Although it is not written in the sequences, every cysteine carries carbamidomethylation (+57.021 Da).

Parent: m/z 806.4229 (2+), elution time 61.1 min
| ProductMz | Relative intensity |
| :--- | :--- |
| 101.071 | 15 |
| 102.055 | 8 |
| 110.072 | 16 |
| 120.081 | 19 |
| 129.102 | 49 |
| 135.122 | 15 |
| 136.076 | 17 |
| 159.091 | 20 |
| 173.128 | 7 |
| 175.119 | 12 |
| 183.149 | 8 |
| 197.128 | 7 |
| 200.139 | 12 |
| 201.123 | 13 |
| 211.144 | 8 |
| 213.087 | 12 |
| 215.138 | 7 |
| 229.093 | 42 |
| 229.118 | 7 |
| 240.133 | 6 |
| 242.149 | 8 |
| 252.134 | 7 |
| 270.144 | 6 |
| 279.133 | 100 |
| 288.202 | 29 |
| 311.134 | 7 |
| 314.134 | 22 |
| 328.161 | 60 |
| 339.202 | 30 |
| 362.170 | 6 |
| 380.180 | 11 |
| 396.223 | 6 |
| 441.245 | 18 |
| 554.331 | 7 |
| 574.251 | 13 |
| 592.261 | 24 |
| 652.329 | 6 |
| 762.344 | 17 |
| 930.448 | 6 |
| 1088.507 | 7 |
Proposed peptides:
* NNVILQPLQPDTPY - 99%
Precursor error: +0.5 ppm
Intensity explained: 61%
Bonds covered: 8 of 13
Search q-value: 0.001
Source protein: Collagen alpha-1(XII) chain (Col12a1, Q60847)
Location: 2080-2093
Protein's organism: Mus musculus
Order not fixed by the main ion series: P7-Q9, P10-D11, P13-Y14
Labelled peaks: 279.13 y2, 328.16 b3, 229.09 b2, 339.20 internal-LQP, 592.26 y5, 314.13 internal-PDT, 441.25 b4, 136.08 immonium Y, 101.07 immonium Q, 574.25 y5-H2O, 213.09 internal-PD, 380.18 y3, 183.15 internal-PL-CO, 242.15 internal-LQ, 211.14 internal-PL, 554.33 b5, 311.13 b3-NH3, 362.17 y3-H2O, 652.33 internal-PLQPDT, 930.45 y8

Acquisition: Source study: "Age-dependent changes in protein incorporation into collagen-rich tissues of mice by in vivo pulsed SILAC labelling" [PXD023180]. The biological material was derived from Mus musculus. Conditions of this sample: treatment: pulsed SILAC heavy lysine diet. Digested with trypsin. Frag. method: HCD.